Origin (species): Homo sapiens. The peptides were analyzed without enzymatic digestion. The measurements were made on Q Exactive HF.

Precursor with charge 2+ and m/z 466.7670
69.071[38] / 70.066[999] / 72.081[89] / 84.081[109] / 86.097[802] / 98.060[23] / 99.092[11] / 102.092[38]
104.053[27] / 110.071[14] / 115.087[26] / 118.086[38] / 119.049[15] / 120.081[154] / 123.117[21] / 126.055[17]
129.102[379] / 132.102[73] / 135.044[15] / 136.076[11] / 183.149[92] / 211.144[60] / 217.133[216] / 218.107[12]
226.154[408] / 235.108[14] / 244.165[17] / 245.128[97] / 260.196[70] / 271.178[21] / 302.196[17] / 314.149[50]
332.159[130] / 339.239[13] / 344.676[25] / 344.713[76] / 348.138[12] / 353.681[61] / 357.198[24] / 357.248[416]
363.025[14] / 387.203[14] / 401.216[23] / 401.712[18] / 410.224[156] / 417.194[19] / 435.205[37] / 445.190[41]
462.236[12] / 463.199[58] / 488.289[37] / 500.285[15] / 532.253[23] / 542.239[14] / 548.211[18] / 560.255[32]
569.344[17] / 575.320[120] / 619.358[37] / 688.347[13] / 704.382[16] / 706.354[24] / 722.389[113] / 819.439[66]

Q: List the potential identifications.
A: IPFSMPKL
ID confidence: near certain, 99%
Other candidates: nothing close

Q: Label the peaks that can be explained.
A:
70.066 → imm(P)
86.097 → imm(L/I)
357.248 → y3
226.154 → int. PK
217.133 → int. PF-CO
410.224 → y7²⁺
120.081 → imm(F)
332.159 → int. PFS
575.320 → y5
722.389 → y6
84.081 → imm(K-NH3)
245.128 → int. PF
183.149 → a2
132.102 → y1
260.196 → y2
819.439 → y7
211.144 → b2
463.199 → int. PFSM
314.149 → int. PFS-H2O
488.289 → y4
560.255 → int. PFSMP
104.053 → imm(M)
401.216 → b7²⁺
401.712 → y7-NH3²⁺
704.382 → y6-H2O
235.108 → int. FS
688.347 → int. PFSMPK
339.239 → y3-H2O